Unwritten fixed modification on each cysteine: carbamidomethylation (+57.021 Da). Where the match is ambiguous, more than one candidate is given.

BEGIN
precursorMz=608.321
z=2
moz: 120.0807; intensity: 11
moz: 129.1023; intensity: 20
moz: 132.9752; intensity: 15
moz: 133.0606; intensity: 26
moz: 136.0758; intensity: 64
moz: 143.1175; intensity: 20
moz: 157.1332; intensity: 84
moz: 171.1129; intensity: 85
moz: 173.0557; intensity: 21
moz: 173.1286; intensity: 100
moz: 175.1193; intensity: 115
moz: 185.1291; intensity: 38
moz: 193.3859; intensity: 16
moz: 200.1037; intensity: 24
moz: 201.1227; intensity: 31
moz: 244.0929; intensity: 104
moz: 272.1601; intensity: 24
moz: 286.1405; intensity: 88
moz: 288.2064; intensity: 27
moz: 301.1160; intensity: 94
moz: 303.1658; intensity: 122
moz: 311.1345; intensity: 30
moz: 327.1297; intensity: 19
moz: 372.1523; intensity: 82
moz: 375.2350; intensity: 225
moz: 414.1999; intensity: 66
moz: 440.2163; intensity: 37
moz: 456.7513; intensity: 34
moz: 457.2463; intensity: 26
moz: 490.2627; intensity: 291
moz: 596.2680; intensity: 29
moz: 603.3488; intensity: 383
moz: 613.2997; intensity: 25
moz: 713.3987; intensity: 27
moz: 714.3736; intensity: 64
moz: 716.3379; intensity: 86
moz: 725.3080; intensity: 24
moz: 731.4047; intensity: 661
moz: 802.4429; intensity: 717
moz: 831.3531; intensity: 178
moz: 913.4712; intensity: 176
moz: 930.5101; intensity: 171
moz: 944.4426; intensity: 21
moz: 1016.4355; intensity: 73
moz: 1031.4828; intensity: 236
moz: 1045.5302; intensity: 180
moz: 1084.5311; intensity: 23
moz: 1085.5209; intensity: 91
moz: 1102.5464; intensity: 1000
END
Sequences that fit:
1. IGDQAQIDSIR - high
Mods: none
Molecular formula: C50H86N16O19
Monoisotopic mass: 1214.6255 Da
Backbone bonds with an ion: 10 of 10
Protein: rRNA biogenesis protein RRP5 (LOC113504910, A0A7E5WR43)
Protein positions: 1215-1225
Taxon: Trichoplusia ni
Measured neutral mass: 1214.627 Da
Marked peaks: {"1102.5464": "y10", "802.4429": "y7", "731.4047": "y6", "603.3488": "y5", "490.2627": "y4", "375.2350": "y3", "1045.5302": "y9", "913.4712": "y8-NH3", "930.5101": "y8", "175.1193": "y1", "244.0929": "internal-DQ", "173.1286": "internal-SI-CO", "301.1160": "internal-GDQ", "1085.5209": "y10-NH3", "286.1405": "b3", "171.1129": "b2", "372.1523": "internal-GDQA", "414.1999": "b4", "714.3736": "y6-NH3", "456.7513": "y8-H2O++", "201.1227": "internal-SI", "596.2680": "b6-NH3", "713.3987": "y6-H2O", "288.2064": "y2", "457.2463": "y8-NH3++", "613.2997": "b6", "200.1037": "internal-QA", "1084.5311": "y10-H2O", "173.0557": "internal-GD", "143.1175": "a2"}

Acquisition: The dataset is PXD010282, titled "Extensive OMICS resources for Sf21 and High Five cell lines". Species listed for the study: Spodoptera frugiperda and Trichoplusia ni. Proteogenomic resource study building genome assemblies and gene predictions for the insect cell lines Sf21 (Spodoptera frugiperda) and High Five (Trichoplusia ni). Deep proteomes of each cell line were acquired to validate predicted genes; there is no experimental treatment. Experimental condition: strain: High Five; material: cells; extract: tryptic peptides, high pH reversed-phase prefractionated; method: MaxQuant Andromeda peak list, HCD FTMS. The sample was digested using trypsin. Fragment peaks have been charge-reduced to 1+ wherever their charge could be determined.